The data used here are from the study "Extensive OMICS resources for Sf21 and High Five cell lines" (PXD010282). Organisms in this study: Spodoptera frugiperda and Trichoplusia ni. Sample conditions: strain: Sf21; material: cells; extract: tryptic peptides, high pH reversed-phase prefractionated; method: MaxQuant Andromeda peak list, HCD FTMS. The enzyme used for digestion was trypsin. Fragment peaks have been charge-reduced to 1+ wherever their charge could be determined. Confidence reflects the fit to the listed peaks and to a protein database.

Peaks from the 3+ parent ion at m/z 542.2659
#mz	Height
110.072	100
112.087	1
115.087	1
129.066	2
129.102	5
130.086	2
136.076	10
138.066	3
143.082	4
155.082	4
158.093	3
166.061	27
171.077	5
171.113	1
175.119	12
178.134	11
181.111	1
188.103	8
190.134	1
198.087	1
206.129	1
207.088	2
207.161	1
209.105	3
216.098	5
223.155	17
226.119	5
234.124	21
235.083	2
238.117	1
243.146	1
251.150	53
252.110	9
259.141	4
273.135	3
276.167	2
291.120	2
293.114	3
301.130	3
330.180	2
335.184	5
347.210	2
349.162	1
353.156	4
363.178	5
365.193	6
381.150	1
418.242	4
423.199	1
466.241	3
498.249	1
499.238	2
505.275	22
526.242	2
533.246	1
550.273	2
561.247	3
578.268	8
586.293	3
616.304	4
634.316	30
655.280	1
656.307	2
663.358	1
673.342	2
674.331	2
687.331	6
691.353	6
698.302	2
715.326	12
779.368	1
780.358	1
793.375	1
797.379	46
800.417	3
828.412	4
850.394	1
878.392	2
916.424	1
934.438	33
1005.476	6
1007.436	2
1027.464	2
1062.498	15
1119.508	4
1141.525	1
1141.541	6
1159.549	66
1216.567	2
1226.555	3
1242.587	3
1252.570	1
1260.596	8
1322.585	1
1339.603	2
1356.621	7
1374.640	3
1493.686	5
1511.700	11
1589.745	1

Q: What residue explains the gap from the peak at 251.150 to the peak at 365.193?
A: Subtraction gives 114.043, which matches the residue mass of asparagine (N) (114.043).

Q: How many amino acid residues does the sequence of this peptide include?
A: It has 15 residues.

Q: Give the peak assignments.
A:
Imm-H 110.07
Imm-R-NH3 112.09
int AA-CO 115.09
int GA 129.07
Imm-Y 136.08
int AA 143.08
int PG 155.08
y(1)-NH3+ 158.09
y(1)+ 175.12
int NT-CO 188.10
int NT-H2O 198.09
int AH 209.11
int NT 216.10
a(2)+ 223.16
int PGA 226.12
b(2)+ 251.15
int HN 252.11
y(2)-NH3+ 259.14
int HY-CO 273.14
y(2)+ 276.17
int YE 293.11
int HY 301.13
y(3)-NH3+ 330.18
int HNT 353.16
int PGAH 363.18
b(3)+ 365.19
y(4)+ 418.24
b(4)+ 466.24
y(5)+ 505.28
int PGAHY 526.24
y(6)-H2O+ 616.30
y(6)+ 634.32
int PGAHYE 655.28
a(7)+ 663.36
b(7)-H2O+ 673.34
b(7)-NH3+ 674.33
b(7)+ 691.35
y(7)-H2O+ 779.37
y(7)-NH3+ 780.36
y(7)+ 797.38
a(8)+ 800.42
b(8)+ 828.41
y(8)-H2O+ 916.42
y(8)+ 934.44
y(9)+ 1005.48
y(10)+ 1062.50
y(11)-H2O+ 1141.54
y(11)+ 1159.55
y(12)-H2O+ 1242.59
y(12)+ 1260.60
y(13)-H2O+ 1356.62
y(13)+ 1374.64
y(14)-H2O+ 1493.69
y(14)+ 1511.70

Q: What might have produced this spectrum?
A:
* LHNTPGAHYESAATR 0.99

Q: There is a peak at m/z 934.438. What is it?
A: Ion: y(8)+. m/z: 934.438. Corresponds to the last 8 residues (HYESAATR), charge 1+.

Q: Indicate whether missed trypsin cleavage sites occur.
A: The peptide contains none.

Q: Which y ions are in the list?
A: y1, y2, y4, y5, y6, y7, y8, y9, y10, y11, y12, y13 and y14.

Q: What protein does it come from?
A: SFRICE_008279 (SFRICE_008279, A0A2H1WYU6, Spodoptera frugiperda), residues 466 to 480; number of other genes with the same peptide: 1.